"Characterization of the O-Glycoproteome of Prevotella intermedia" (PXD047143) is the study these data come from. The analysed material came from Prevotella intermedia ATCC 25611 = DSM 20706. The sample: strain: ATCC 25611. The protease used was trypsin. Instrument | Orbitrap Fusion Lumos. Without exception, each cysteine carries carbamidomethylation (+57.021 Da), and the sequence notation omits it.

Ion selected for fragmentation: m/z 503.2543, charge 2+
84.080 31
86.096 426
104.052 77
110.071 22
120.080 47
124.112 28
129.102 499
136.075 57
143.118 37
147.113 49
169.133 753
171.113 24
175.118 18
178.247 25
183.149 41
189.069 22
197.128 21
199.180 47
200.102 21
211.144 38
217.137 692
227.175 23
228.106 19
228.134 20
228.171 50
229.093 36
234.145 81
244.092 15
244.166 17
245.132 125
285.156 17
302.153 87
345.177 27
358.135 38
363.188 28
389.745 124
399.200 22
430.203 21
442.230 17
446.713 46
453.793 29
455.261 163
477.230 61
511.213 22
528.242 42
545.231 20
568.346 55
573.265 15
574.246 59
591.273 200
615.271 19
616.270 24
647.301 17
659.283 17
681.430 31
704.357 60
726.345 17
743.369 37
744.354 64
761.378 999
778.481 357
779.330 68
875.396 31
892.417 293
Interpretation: LMGINNESK
ID confidence: near certain, 99%
Chemical formula: C41H72N12O15S | Calculated monoisotopic mass: 1004.4961 Da | Share of listed intensity explained: 65% | Measured neutral mass: 1004.494 Da | Residues whose order the peaks leave open: none
Fragment assignments: 84.080 imm. K-NH3 | 86.096 imm. L/I | 104.052 imm. M | 129.102 y1-H2O | 143.118 int GI-CO | 147.113 y1 | 171.113 int GI | 189.069 int MG | 217.137 a2 | 228.134 int IN | 229.093 int NN | 234.145 y2 | 244.092 int NE | 245.132 b2 | 285.156 int GIN | 302.153 b3 | 345.177 y3-H2O | 358.135 int NNE | 363.188 y3 | 399.200 int GINN | 446.713 y8^2+ | 477.230 y4 | 573.265 y5-H2O | 574.246 y5-NH3 | 591.273 y5 | 704.357 y6 | 743.369 y7-H2O | 744.354 y7-NH3 | 761.378 y7 | 875.396 y8-NH3 | 892.417 y8
Likely interfering peptide: VKPLLPGGPK, charge 2, m/z 503.33; its peaks: 228.171 b2 | 244.166 y2 | 455.261 y5 | 568.346 y6 | 681.430 y7 | 778.481 y8